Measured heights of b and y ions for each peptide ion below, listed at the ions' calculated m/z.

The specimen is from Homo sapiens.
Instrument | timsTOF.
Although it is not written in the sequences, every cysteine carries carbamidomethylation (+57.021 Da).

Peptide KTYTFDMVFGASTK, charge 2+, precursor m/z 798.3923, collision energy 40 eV
248.1605 99 y2
335.1925 93 y3
610.3195 14 y6
641.3293 83 b5
709.3879 39 y7
756.3563 95 b6
955.4553 39 y9
986.4652 100 b8
1102.5238 70 y10
1133.5336 49 b9
1203.5714 69 y11
1366.6348 58 y12

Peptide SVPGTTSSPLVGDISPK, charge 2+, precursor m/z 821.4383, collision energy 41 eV
444.2816 38 y4
616.3301 100 y6
630.3093 57 b7
717.3414 20 b8
925.5353 34 y9
1012.5673 33 y10
1099.5994 28 y11

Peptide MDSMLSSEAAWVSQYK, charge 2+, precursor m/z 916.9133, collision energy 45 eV
247.0747 40 b2
334.1067 53 b3
465.1472 100 b4
525.2667 60 y4
578.2313 42 b5
624.3351 5 y5
665.2633 10 b6
810.4145 47 y6
881.4516 29 y7
952.3751 35 b9
952.4887 15 y8
1081.5312 21 y9
1168.5634 16 y10
1255.5953 14 y11

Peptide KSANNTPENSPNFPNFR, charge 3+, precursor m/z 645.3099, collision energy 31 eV
322.1874 50 y2
436.2303 37 y3
489.7432 62 y8++
522.2413 30 b10++
533.2831 66 y4
616.3049 49 b6
680.3515 40 y5
701.3233 63 b13++
713.3577 46 b7
794.3944 42 y6
842.4003 33 b8
891.4471 15 y7
956.4432 100 b9
1140.5280 32 b11

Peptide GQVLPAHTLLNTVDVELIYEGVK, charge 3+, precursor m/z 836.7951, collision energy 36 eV
285.1557 88 b3
303.2027 76 y3
398.2398 40 b4
432.2453 79 y4
459.2638 61 b9++
572.8273 61 b11++
595.3086 90 y5
623.3511 48 b12++
632.3452 100 y11++
672.8853 70 b13++
682.8690 78 y12++
703.3886 48 b7
708.3926 37 y6
730.3988 65 b14++
739.8905 54 y13++
779.9330 61 b15++
821.4767 60 y7
844.4543 39 b16++
900.9963 48 b17++
903.4984 25 y16++
917.5203 37 b9
950.5193 60 y8
957.5384 51 b18++
1030.6044 72 b10
1049.5878 68 y9
1056.0728 53 y19++
1112.6149 33 y20++
1144.6473 26 b11
1164.6146 60 y10
1245.6949 59 b12
1459.7904 32 b14
1478.7737 16 y13